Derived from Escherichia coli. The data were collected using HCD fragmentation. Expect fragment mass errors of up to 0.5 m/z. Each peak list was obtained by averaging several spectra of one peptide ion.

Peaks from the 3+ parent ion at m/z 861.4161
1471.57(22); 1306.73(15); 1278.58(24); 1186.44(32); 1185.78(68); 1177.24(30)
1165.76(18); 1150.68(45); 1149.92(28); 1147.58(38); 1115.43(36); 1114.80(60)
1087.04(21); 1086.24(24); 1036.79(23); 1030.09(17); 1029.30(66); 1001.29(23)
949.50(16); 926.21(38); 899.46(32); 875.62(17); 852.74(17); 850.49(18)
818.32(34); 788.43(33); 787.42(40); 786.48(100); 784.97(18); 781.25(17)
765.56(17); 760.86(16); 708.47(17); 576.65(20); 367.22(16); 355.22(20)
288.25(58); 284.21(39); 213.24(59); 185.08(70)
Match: VIAAGNGC[Methylthio]TDDLQLEHLPANTDIR (very high)
Formula: C107H176N32O38S2
Explained intensity: 67%
Protein match: Cell shape-determining protein MreC (mreC, P16926)
Residues: 192-215
Order not fixed by the main ion series: V1-I2, G7-C8, L12-Q13, P18-D22, I23-R24
Interpreted peaks:
1471.57(22) "unknown"; 1306.73(15) "unknown"; 1278.58(24) "y11"; 1186.44(32) "unknown"; 1185.78(68) "y22++"; 1177.24(30) "unknown"
1165.76(18) "y10"; 1150.68(45) "unknown"; 1149.92(28) "y21++"; 1147.58(38) "y10-H2O or b22++"; 1115.43(36) "unknown"; 1114.80(60) "y20++"
1087.04(21) "unknown"; 1086.24(24) "y19++"; 1036.79(23) "y9"; 1030.09(17) "unknown"; 1029.30(66) "y18++"; 1001.29(23) "unknown"
949.50(16) "unknown"; 926.21(38) "y16++"; 899.46(32) "y8"; 875.62(17) "y15++"; 852.74(17) "unknown"; 850.49(18) "unknown"
818.32(34) "y14++"; 788.43(33) "unknown"; 787.42(40) "y7 M+1"; 786.48(100) "y7"; 784.97(18) "unknown"; 781.25(17) "unknown"
765.56(17) "unknown"; 760.86(16) "y13++"; 708.47(17) "unknown"; 576.65(20) "unknown"; 367.22(16) "unknown"; 355.22(20) "b4"
288.25(58) "y2"; 284.21(39) "b3"; 213.24(59) "b2"; 185.08(70) "a2"